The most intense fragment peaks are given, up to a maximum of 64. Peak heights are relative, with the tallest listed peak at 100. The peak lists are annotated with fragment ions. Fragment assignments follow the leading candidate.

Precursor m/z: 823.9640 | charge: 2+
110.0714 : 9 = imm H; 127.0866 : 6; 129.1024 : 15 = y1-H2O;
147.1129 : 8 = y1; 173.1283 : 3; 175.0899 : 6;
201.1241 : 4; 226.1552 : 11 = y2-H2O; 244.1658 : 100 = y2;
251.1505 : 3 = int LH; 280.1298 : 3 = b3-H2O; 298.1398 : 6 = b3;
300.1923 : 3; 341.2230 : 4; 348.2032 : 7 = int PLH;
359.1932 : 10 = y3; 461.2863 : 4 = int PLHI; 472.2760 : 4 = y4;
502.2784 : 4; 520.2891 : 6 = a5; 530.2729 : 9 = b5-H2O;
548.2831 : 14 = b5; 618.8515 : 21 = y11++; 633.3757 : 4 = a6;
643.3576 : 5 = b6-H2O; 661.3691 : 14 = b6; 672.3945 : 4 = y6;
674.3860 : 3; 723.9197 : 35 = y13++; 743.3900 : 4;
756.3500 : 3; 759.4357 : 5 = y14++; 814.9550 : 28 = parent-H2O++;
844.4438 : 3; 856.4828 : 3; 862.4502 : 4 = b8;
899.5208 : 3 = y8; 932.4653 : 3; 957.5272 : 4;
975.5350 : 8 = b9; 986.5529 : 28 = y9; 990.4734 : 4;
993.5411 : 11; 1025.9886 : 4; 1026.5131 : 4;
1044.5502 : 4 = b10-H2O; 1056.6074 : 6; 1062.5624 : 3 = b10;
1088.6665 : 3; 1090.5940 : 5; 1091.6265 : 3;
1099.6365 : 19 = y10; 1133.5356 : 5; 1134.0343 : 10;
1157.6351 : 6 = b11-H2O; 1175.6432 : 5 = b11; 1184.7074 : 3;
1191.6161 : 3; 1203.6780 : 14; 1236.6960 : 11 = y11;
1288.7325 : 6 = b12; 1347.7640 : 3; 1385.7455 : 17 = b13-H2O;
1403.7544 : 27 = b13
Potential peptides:
1) EAPLHISNLSLIDPK: high
PTMs: none; Chemical formula: C74H123N19O23; Mass error: +5.8 ppm; Cleavages seen: 14 of 14; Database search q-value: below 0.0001; Species: Cellulophaga lytica; Measured neutral mass: 1645.913 Da; Residues whose order the peaks leave open: none
Apparently also in the isolation window: SIVYKDQGEILLLR [z=2] - b2 201.1241, b3 300.1923, y9 1056.6074, y10 1184.7074, y11 1347.7640

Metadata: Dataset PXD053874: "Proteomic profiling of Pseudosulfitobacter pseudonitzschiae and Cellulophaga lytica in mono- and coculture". The study covers Cellulophaga lytica and Pseudosulfitobacter pseudonitzschiae. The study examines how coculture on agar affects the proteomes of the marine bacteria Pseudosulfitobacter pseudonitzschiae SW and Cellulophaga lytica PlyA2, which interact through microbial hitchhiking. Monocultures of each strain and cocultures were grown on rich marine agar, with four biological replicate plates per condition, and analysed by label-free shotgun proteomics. Recorded for this sample: material: cells from agar colonies; medium: RMAR agar (1.2% agar). The digest was prepared with trypsin. Mass spectrometer Orbitrap Exploris 480, fragmentation HCD.